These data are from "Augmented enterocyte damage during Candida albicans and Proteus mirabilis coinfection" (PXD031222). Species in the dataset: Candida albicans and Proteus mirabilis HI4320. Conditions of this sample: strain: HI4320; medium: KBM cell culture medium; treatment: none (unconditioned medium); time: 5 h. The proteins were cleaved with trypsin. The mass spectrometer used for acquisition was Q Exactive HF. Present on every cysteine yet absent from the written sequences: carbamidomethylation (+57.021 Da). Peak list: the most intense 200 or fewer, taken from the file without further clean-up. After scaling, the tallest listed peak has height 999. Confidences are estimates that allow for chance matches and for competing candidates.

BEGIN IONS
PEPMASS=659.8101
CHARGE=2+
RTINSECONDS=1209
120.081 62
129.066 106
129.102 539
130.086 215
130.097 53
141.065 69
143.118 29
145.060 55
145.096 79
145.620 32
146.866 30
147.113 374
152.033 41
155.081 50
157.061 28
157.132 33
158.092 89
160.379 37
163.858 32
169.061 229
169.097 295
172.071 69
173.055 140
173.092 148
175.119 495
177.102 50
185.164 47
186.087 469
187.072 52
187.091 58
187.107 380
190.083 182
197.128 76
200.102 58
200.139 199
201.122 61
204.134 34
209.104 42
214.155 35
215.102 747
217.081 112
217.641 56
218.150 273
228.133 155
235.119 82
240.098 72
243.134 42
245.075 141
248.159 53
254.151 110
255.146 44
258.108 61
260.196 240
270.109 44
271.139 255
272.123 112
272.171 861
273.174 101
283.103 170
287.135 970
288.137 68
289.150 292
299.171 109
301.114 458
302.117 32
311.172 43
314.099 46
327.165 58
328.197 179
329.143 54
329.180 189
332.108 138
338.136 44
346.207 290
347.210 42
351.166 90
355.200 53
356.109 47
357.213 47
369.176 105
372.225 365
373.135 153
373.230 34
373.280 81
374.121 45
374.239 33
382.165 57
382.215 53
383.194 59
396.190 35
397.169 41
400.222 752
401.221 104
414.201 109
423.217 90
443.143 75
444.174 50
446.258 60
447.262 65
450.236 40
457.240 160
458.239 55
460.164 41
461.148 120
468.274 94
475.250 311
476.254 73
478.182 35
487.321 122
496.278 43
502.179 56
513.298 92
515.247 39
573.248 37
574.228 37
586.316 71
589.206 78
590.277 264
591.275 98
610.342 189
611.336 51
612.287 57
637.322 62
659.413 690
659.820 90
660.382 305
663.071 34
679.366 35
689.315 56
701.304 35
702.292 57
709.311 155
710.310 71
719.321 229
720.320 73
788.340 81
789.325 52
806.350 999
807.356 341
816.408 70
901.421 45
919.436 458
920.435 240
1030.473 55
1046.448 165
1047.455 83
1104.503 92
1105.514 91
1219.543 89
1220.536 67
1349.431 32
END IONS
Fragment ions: y1 +K at 147.113; y2 +A at 218.150; y3 +Q at 346.207; y4 +E at 475.250; y5 +D at 590.277; y6 +E at 719.321; y7 +S at 806.350; y8 +L at 919.436; y11 +DGQ at 1219.543; b2 +VD at 215.102; b3 +G at 272.123; y1-H2O at 129.102; y1-NH3 at 130.086; y2-H2O at 200.139; y2-NH3 at 201.122; y3-H2O at 328.197; y3-NH3 at 329.180; y4-H2O at 457.240; y5-NH3 at 573.248; y6-H2O at 701.304; y6-NH3 at 702.292; y7-H2O at 788.340; y7-NH3 at 789.325; y8-H2O at 901.421; y9-NH3 at 1030.473; y9-H2O++ at 515.247; a2 at 187.107; int. GQL at 299.171; int. DGQ at 301.114; int. SED-H2O at 314.099; int. EQA at 329.143; int. SED at 332.108; int. EDE-H2O at 356.109; int. DEQ at 373.135; int. EDE at 374.121; int. DEQA at 444.174; int. SEDE at 461.148; int. EDEQ at 502.179; int. DGQ isotope at 302.117; y3 isotope at 347.210; y4-H2O isotope at 458.239; y4 isotope at 476.254; y5 isotope at 591.275; y6 isotope at 720.320; y7 isotope at 807.356; y8 isotope at 920.435; y11 isotope at 1220.536
Candidates, best first:
1. VDGQLSEDEQAK, secure, 99%
Modifications: none; Calculated monoisotopic mass: 1317.6048 Da; Backbone bonds with an ion: 11 of 11; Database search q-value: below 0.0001; Protein match: Phosphoribosylformylglycinamidine synthase (purL, B4EZW3)